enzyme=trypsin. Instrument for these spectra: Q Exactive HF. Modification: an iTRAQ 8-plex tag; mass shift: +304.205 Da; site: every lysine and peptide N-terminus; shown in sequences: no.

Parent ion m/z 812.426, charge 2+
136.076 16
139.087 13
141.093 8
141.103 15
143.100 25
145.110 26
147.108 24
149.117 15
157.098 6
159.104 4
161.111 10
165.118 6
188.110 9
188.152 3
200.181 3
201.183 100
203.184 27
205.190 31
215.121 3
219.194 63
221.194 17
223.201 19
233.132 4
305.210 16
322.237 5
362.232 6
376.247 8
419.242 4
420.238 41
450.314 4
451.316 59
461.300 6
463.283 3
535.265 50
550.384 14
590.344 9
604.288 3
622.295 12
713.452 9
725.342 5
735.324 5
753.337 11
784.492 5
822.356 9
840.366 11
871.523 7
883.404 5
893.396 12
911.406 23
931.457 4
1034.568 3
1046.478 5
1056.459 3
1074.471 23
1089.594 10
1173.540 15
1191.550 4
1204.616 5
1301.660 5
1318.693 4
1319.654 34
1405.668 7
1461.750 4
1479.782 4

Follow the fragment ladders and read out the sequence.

The precursor is at m/z 812.426, its charge is 2+, and its neutral mass is 1622.837 Da.

y series, C-terminal residue first, counted from water plus a proton (19.018):
y1 451.316: +432.298 = K(+304.21)
y2 550.384: +99.068 = V
y3 713.452: +163.068 = Y
y4 784.492: +71.040 = A
y5 871.523: +87.031 = S
y7 1089.594: +218.071 = a gap (could be A + M(+15.99), or M + S, in either order)
y8 1204.616: +115.022 = D
From the last y ion up to MH+: 419.23 = D with the terminal +304.21

Start at 1.007 (a proton) and follow the b series from the N-terminus:
b1 420.238: +419.231 = D with the terminal +304.21
b2 535.265: +115.027 = D
b3 622.295: +87.030 = S
b4 753.337: +131.042 = M
b5 840.366: +87.029 = S
b6 911.406: +71.040 = A
b7 1074.471: +163.065 = Y
b8 1173.540: +99.069 = V
Taking water and the last b ion from MH+ leaves 432.29 = K(+304.21)

matched_peptide = DDSMSAYVK; calculated_mass = 1622.844 Da.

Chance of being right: 99%
Fragment matches:
451.316	y1
535.265	b2
420.238	b1
1074.471	b7
911.406	b6
305.210	intact tag
136.076	immonium Y
1173.540	b8
550.384	y2
622.295	b3
893.396	b6-H2O
753.337	b4
840.366	b5
1089.594	y7
822.356	b5-H2O
713.452	y3
871.523	y5
735.324	b4-H2O
1046.478	a7
725.342	a4
1204.616	y8
784.492	y4
604.288	b3-H2O
1056.459	b7-H2O